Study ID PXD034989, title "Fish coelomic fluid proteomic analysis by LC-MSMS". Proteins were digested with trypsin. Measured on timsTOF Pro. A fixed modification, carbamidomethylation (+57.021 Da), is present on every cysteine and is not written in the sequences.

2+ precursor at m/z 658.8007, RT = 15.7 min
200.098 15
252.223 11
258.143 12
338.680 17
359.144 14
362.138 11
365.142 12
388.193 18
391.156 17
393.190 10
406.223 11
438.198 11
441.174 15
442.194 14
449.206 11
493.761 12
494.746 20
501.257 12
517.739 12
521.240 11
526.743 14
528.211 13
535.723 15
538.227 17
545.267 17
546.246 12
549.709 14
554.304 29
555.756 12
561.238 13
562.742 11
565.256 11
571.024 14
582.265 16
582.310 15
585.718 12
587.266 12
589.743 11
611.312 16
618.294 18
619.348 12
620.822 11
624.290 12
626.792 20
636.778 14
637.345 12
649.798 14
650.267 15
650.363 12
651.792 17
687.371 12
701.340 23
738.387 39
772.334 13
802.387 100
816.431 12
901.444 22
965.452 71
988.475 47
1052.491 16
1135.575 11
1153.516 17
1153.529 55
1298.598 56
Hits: {"YTSYTM(+15.99)EHLR": 0.99}
Modifications: oxidation on M6 | Calculated mass: 1315.5867 Da | Mass error: +0.1 ppm | Cleavages seen: 6 of 9 | Observed mass: 1315.587 Da | Order taken from the database: E7-R10
Assigned peaks: y8-CH4SO^2 at 494.746; y8-H2O^2 at 517.739; y8^2 at 526.743; y4 at 554.304; b9-H2O^2 at 562.742; y5-CH4SO at 637.345; p-H2O^2 at 649.798; y5 at 701.340; y6-CH4SO at 738.387; y6 at 802.387; y7 at 965.452; y8 at 1052.491; y9 at 1153.529